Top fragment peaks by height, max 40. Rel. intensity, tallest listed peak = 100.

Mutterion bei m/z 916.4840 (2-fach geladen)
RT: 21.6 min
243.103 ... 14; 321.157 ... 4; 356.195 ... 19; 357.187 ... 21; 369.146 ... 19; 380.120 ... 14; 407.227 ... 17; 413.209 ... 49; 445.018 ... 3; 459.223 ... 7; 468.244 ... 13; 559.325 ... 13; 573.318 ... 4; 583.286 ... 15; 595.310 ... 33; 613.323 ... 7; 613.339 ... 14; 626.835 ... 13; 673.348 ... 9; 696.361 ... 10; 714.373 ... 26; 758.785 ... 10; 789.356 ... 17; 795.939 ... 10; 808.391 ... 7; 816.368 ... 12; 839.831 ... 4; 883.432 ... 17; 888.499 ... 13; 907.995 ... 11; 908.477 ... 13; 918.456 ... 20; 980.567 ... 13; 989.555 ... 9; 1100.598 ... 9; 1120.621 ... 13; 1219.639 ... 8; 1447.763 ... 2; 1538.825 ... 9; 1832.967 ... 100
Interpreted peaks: 413.209: b4; 595.310: b6-H2O; 714.373: b7; 356.195: b3; 243.103: b2; 888.499: y8; 696.361: b7-H2O; 989.555: y9; 1100.598: y10-H2O; 1219.639: y11; 613.323: b6
Assignment: NQIGSLTETLDTVELAK
Estimated confidence: 85%
Modifications: none
Calculated monoisotopic mass: 1830.9575 Da
Share of listed intensity explained: 32%
Bonds covered: 7 of 16
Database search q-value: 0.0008
Neutral mass: 1830.953 Da
Specificity: one end was not made by the enzyme

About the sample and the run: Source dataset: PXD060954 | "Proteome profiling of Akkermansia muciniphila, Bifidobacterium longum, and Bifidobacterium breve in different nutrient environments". Sample from Akkermansia muciniphila ATCC BAA-835. The sample: strain: ATCC BAA-835; treatment: monoculture; medium: BHI base medium; material: cell pellet; time: 24 h. Proteolytic enzyme: trypsin. Mass spectrometer used: timsTOF Pro.